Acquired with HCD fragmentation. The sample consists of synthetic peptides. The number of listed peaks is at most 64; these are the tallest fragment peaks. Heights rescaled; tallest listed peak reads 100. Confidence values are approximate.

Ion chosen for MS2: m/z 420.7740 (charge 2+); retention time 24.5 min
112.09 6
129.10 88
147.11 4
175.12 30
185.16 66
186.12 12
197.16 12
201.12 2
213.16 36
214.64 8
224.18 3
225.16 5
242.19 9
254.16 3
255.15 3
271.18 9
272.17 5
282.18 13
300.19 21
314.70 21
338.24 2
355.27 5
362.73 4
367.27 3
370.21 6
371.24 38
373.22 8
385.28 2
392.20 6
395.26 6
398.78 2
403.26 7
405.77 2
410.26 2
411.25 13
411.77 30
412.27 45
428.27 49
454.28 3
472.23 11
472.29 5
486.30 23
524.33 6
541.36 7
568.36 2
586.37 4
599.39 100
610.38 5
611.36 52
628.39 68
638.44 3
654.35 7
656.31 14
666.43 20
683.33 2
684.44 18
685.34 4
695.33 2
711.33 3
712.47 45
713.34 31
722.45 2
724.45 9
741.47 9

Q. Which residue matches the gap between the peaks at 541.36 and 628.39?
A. gap=87.03; residue=serine (S); residue mass=87.03

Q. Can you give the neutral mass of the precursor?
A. 839.533 Da, found by subtracting 1.00728 from the m/z and multiplying the difference by 2.

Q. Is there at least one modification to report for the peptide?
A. No reportable modification.

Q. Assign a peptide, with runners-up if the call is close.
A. VLSLPRR (prob. 98%)

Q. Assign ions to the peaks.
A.
628.39: y5+
185.16: a2+
611.36: y5-NH3+
428.27: y3+
371.24: y6++
213.16: b2+
411.77: p-H2O++
175.12: y1+
314.70: y5++
300.19: b3+
666.43: b6+
282.18: b3-H2O+
411.25: y3-NH3+
724.45: y6-NH3+
271.18: y4++
741.47: y6+
541.36: y4+
395.26: b4-H2O+
112.09: Imm-R-NH3
524.33: y4-NH3+
610.38: y5-H2O+
362.73: y6-NH3++
454.28: internal SLPR
254.16: internal PR
638.44: a6+
410.26: y3-H2O+
201.12: internal LS
Probable second peptide in the scan: KILLTPR (2+), giving b2+ 242.19, y2+ 272.17, b3+ 355.27, y3+ 373.22, y4+ 486.30, y5+ 599.39, y6+ 712.47